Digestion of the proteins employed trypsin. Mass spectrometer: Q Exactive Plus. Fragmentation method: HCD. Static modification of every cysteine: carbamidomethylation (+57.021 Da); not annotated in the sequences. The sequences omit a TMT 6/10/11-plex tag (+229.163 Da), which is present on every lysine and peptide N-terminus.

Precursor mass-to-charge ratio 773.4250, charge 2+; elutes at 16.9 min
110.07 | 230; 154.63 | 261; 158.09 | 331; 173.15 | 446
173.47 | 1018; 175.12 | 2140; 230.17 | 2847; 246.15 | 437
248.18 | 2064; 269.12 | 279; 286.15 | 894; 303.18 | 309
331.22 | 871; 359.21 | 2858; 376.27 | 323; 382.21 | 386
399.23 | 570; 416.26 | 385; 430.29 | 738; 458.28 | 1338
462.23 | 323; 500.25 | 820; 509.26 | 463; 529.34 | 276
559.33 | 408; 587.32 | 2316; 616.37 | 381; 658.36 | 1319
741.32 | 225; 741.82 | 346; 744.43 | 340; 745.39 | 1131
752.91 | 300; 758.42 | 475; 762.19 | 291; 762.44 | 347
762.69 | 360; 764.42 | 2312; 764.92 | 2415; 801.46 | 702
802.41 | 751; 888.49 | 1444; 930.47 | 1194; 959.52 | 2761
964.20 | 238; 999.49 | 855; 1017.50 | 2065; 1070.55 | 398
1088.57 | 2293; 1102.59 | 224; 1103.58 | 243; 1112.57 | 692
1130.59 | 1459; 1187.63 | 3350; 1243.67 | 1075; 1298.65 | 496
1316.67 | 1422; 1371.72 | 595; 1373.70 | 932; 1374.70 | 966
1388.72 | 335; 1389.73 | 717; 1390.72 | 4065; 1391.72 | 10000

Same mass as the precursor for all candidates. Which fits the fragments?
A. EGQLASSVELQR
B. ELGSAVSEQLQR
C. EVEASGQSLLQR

C, which is EVEASGQSLLQR. Ion matches (b and y): 8 for A, 8 for B and 22 for C.

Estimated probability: 99%
Peak labels:
ion	m/z
y1-NH3	158.09
y1	175.12
cleaved tag	230.17
y2-NH3	286.15
y2	303.18
a1	331.22
b1	359.21
y3-NH3	399.23
y3	416.26
a2	430.29
b2	458.28
y4	529.34
a3	559.33
b3	587.32
y5	616.37
b4	658.36
y6	744.43
b5	745.39
precursor-H2O^2+	764.42
precursor-NH3^2+	764.92
y7	801.46
b6	802.41
y8	888.49
b7	930.47
y9	959.52
b8-H2O	999.49
b8	1017.50
y10-H2O	1070.55
y10	1088.57
a9	1102.59
a9 iso1	1103.58
b9-H2O	1112.57
b9	1130.59
y11	1187.63
b10	1243.67
b11	1371.72